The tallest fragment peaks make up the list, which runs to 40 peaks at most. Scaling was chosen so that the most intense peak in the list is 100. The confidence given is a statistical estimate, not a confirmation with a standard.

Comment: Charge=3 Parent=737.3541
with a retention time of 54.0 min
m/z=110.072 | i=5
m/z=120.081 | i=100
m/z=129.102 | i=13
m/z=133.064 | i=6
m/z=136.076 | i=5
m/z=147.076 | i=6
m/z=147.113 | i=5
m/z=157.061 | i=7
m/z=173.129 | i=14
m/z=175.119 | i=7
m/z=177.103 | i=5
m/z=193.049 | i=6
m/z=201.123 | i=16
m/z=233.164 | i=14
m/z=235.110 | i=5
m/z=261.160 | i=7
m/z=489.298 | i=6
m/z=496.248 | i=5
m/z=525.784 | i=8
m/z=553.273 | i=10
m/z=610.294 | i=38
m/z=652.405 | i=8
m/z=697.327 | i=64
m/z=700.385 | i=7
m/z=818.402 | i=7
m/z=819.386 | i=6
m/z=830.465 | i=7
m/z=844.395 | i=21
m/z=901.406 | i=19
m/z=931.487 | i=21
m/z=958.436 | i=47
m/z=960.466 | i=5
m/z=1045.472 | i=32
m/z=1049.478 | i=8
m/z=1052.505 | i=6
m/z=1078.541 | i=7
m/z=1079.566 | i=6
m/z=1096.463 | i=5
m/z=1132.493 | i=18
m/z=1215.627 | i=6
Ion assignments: 175.119: y1 +R; 496.248: y4 +SFS; 553.273: y5 +G; 610.294: y6 +G; 697.327: y7 +S; 844.395: y8 +F; 901.406: y9 +G; 958.436: y10 +G; 1045.472: y11 +S; 1132.493: y12 +S; 201.123: b2 +IS; 931.487: b11; 1078.541: b12 +F; 173.129: a2; 235.110: internal-FS; 120.081: immonium F
Leading candidate: ISSSKGSLGGGFSSGGFSGGSFSR [0.99]
Mods: none
Formula: C94H144N28O34
Calculated monoisotopic mass: 2209.0400 Da
Precursor error: +0.2 ppm
Explained intensity: 72%
Backbone bonds with an ion: 12 of 23
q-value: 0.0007
Residues the ladder does not order: I1-S2, S3-G11, S21-S23

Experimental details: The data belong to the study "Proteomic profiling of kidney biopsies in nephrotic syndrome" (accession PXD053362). Biological source: Homo sapiens. Cleaved with trypsin. The measurements used Orbitrap Exploris 480 as the mass spectrometer and HCD for fragmentation.